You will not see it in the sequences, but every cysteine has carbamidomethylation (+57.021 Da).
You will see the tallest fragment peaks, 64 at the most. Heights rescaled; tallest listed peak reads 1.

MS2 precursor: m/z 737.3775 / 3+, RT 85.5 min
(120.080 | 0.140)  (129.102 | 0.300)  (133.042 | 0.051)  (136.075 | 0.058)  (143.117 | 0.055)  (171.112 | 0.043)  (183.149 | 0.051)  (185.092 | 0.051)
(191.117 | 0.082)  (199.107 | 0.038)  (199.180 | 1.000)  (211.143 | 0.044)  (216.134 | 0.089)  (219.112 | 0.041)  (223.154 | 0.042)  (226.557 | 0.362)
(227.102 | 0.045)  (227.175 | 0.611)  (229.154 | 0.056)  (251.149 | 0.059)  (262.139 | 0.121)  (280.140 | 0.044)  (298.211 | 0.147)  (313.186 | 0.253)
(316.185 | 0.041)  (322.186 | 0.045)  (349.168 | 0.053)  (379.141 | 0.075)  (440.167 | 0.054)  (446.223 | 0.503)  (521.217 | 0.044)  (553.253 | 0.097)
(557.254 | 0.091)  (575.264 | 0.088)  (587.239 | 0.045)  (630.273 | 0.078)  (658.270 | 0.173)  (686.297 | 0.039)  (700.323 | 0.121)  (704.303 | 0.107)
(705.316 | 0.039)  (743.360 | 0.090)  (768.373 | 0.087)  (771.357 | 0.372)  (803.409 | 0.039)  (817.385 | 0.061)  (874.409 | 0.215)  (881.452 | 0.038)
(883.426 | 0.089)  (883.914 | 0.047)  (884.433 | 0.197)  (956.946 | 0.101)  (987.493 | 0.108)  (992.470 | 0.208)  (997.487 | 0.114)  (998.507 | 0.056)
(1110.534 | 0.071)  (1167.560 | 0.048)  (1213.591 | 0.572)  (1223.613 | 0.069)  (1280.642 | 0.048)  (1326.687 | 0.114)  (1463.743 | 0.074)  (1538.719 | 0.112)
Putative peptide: LLAFCAAHLPEIGIEEPSKD (prob. 0.99)
PTMs: only the fixed ones | Elemental formula: C99H156N24O31S | Theoretical neutral mass: 2209.1089 Da | Share of listed intensity explained: 70% | Peptide ends: one end was not made by the enzyme
Peak annotations:
- imm F, 120.080
- imm C(cam), 133.042
- int(IG-CO), 143.117
- int(IG), 171.112
- int(LP-CO), 183.149
- int(PS), 185.092
- int(AF-CO), 191.117
- int(PE-CO), 199.107
- a2, 199.180
- int(LP), 211.143
- int(SK), 216.134
- int(AF), 219.112
- int(HL-CO), 223.154
- int(PE), 227.102
- b2, 227.175
- int(HL), 251.149
- y2, 262.139
- int(AAH), 280.140
- b3, 298.211
- int(PSK), 313.186
- int(AHL), 322.186
- y3, 349.168
- int(AFC), 379.141
- int(CAAH), 440.167
- y4, 446.223
- y5-H2O, 557.254
- y5, 575.264
- y6-H2O, 686.297
- y6, 704.303
- y15²⁺, 803.409
- y7, 817.385
- y8, 874.409
- y16²⁺, 883.426
- b8, 884.433
- y17²⁺, 956.946
- y9, 987.493
- y18²⁺, 992.470
- y11, 1213.591
- b11, 1223.613
- y12, 1326.687
- y13, 1463.743

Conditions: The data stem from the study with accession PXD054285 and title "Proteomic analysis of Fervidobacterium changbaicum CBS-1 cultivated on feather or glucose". Organism(s): Fervidobacterium changbaicum. Recorded for this sample: strain: CBS-1; genome: CP026721. Digestion of the proteins employed trypsin. Run on Orbitrap Exploris 480.